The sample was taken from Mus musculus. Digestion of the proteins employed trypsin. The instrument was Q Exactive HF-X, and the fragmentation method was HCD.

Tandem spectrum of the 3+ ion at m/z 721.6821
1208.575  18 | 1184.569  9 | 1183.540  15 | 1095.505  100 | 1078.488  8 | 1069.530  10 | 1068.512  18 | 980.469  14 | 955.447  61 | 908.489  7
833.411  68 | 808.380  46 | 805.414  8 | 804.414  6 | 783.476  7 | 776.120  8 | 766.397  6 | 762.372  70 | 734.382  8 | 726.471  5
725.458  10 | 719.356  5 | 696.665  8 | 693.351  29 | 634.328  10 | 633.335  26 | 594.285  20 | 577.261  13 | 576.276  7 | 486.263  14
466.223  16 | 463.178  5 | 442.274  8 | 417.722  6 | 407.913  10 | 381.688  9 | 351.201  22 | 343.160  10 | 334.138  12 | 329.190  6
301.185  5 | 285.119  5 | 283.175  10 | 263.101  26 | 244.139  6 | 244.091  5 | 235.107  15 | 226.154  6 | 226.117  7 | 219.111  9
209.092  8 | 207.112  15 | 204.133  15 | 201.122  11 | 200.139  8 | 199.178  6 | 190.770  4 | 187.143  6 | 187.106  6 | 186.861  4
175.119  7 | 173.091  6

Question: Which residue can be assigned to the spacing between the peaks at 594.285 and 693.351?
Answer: The residue mass of valine (V) is 99.068, which matches the gap of 99.066.

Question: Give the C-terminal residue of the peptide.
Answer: K, lysine.

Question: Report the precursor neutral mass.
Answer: Mass (neutral) 2162.024 Da, computed as (m/z − 1.00728) × 3.

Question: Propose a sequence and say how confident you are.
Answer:
1. RSELFEAFDLFDVQDFGK (99%)

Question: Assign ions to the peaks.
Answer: 204.13 (y2), 351.20 (y3), 466.22 (y4), 594.29 (y5), 693.35 (y6), 808.38 (y7), 955.45 (y8), 1068.51 (y9), 1183.54 (y10), 244.14 (b2), 486.26 (b4), 633.34 (b5), 762.37 (b6), 381.69 (b6^2), 833.41 (b7), 980.47 (b8), 1095.51 (b9), 1208.58 (b10), 187.11 (y2-NH3), 576.28 (y5-H2O), 577.26 (y5-NH3), 1078.49 (b9-NH3), 734.38 (a6), 805.41 (a7), 219.11 (internal-AF), 235.11 (internal-FD-CO), 244.09 (internal-QD), 263.10 (internal-FD), 334.14 (internal-AFD), 343.16 (internal-DVQ), 463.18 (internal-EAFD)